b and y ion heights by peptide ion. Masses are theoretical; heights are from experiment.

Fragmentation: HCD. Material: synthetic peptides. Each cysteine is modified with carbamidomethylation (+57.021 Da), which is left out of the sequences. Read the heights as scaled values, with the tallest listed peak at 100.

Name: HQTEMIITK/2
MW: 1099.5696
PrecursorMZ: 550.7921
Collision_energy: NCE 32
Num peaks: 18
147.11 100 y1
248.16 59 y2
266.12 40 b2
314.13 3 b5++
361.24 17 y3
367.17 11 b3
370.67 3 b6++
427.22 1 b7++
474.33 7 y4
496.22 14 b4
605.37 5 y5
627.26 37 b5
734.41 5 y6
740.34 46 b6
835.46 32 y7
853.42 14 b7
954.47 2 b8
963.52 29 y8

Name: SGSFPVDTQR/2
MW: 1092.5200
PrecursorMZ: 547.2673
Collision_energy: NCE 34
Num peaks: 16
145.06 7 b2
175.12 5 y1
232.09 16 b3
303.18 1 y2
309.66 1 y5++
358.19 24 y6++
379.16 1 b4
404.23 14 y3
431.72 3 y7++
476.21 1 b5
519.25 15 y4
618.32 13 y5
715.37 100 y6
862.44 6 y7
949.47 3 y8
1006.50 1 y9

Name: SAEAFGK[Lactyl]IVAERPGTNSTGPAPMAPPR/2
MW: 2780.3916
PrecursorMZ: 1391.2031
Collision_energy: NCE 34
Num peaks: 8
175.12 43 y1
359.16 28 b4
369.22 100 y3
668.35 30 y6
803.91 38 y16++
893.47 33 y9
1450.71 44 y15
1787.89 28 b17

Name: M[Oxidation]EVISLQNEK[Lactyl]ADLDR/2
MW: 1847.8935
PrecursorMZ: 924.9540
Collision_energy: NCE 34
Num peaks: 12
175.12 100 y1
277.09 50 b2
290.15 9 y2
376.15 83 b3
403.23 22 y3
589.29 8 y5
789.41 8 y6
1032.50 27 y8
1160.55 21 y9
1273.64 17 y10
1360.67 59 y11
1473.75 33 y12

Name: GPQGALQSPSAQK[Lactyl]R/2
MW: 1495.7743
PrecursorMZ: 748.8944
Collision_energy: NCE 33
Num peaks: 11
155.08 28 b2
175.12 100 y1
283.14 27 b3
340.16 10 b4
375.24 8 y2
503.29 13 y3
574.33 10 y4
720.38 10 y13++
973.51 60 y8
1086.59 50 y9
1214.65 17 y11

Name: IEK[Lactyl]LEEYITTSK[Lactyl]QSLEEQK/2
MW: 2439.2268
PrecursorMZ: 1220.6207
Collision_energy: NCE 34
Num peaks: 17
147.11 10 y1
243.13 21 b2
275.17 11 y2
443.25 100 b3
533.26 8 y4
646.34 11 y5
733.37 39 y6
861.43 11 y7
977.48 10 b7
1061.55 29 y8
1148.58 27 y9
1249.63 20 y10
1350.67 56 y11
1463.76 21 y12
1626.82 8 y13
1755.86 10 y14
1884.91 11 y15

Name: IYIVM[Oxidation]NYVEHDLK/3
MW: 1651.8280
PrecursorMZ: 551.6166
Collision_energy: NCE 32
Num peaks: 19
147.11 100 y1
260.20 52 y2
277.15 77 b2
375.22 26 y3
390.24 25 b3
452.23 9 y7++
509.25 8 y8++
512.28 24 y4
582.77 49 y9++
632.31 31 y10++
636.34 10 b5
641.33 57 y5
688.85 4 y11++
740.39 41 y6
750.39 11 b6
770.38 33 y12++
1017.50 26 y8
1164.54 15 y9
1263.60 5 y10

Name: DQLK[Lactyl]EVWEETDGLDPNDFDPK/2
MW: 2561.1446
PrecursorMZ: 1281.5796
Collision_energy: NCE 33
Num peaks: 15
147.11 13 y1
244.09 83 b2
244.17 65 y2
357.18 32 b3
359.19 7 y3
506.26 13 y4
557.29 16 b4
686.34 23 b5
785.40 21 b6
832.38 100 y7
889.38 15 y15++
914.42 17 b15++
947.41 20 y8
1117.52 13 y10
1502.66 30 b12

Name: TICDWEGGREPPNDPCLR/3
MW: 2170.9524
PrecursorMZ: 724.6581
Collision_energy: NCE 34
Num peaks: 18
175.12 15 y1
215.14 11 b2
288.20 2 y2
375.17 1 b3
448.23 3 y3
484.73 5 y8++
490.20 1 b4
545.29 100 y4
655.82 2 y11++
684.33 12 y12++
748.85 10 y13++
774.36 1 y6
841.89 21 y14++
871.41 6 y7
899.40 13 y15++
968.46 14 y8
979.42 36 y16++
1097.50 2 y9

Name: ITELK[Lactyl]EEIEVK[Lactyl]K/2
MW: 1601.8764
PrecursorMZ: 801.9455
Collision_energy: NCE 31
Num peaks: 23
147.11 36 y1
215.14 69 b2
344.18 64 b3
347.23 84 y2
446.30 37 y3
457.27 17 b4
514.78 2 b8++
573.82 18 y8++
575.34 43 y4
630.36 10 y9++
657.38 8 b5
688.42 35 y5
694.88 1 y10++
786.42 4 b6
817.47 50 y6
915.47 4 b7
946.51 100 y7
1028.55 5 b8
1146.63 71 y8
1157.59 7 b9
1259.71 38 y9
1388.75 18 y10
1489.80 7 y11